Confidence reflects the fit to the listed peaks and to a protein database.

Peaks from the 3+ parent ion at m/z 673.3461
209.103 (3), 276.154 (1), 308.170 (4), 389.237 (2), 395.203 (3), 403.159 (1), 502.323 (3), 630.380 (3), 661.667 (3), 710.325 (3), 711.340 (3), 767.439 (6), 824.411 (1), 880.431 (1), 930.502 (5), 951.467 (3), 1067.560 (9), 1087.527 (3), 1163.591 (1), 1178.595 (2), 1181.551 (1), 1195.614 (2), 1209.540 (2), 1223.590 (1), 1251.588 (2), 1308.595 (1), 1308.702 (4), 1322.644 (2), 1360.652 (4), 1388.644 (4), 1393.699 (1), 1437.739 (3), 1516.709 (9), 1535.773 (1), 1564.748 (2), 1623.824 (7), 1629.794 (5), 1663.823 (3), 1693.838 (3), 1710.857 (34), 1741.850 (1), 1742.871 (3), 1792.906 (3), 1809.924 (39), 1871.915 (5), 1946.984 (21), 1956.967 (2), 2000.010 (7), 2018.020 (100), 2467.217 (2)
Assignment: AHVSWELQHYHQLLEK
Probability: 99%
Modified residues: none; Chemical formula: C93H136N26O25; Intensity explained: 89%; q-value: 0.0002; From protein: Methionine--tRNA ligase, cytoplasmic (Mars1, Q68FL6); Taxon: Mus musculus; Precursor neutral mass: 2017.016 Da; Specificity: one end was not made by the enzyme; Order not fixed by the main ion series: none
Peak identities: 276.15 y2 +EK, 389.24 y3 +L, 502.32 y4 +L, 630.38 y5 +Q, 767.44 y6 +H, 930.50 y7 +Y, 1067.56 y8 +H, 1195.61 y9 +Q, 1308.70 y10 +L, 1437.74 y11 +E, 1623.82 y12 +W, 1710.86 y13 +S, 1809.92 y14 +V, 1946.98 y15 +H, 209.10 b2 +AH, 308.17 b3 +V, 395.20 b4 +S, 710.33 b6 +WE, 951.47 b8 +LQ, 1251.59 b10 +HY, 1388.64 b11 +H, 1516.71 b12 +Q, 1629.79 b13 +L, 1742.87 b14 +L, 1871.92 b15 +E, 1178.60 y9-NH3, 1693.84 y13-NH3, 1792.91 y14-NH3, 1223.59 a10, 1360.65 a11, 2018.02 precursor, 403.16 internal SWE

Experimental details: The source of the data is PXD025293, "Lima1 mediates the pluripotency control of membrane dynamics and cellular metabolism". Biological source: Mus musculus. The sample: treatment: proximity-dependent biotinylation of Lima1 interactors; extract: anti-biotin antibody enrichment of biotinylated peptides. The protease here was trypsin. The data come from timsTOF Pro. The peak lists were processed by MaxQuant, which moves fragments of known charge to their 1+ m/z.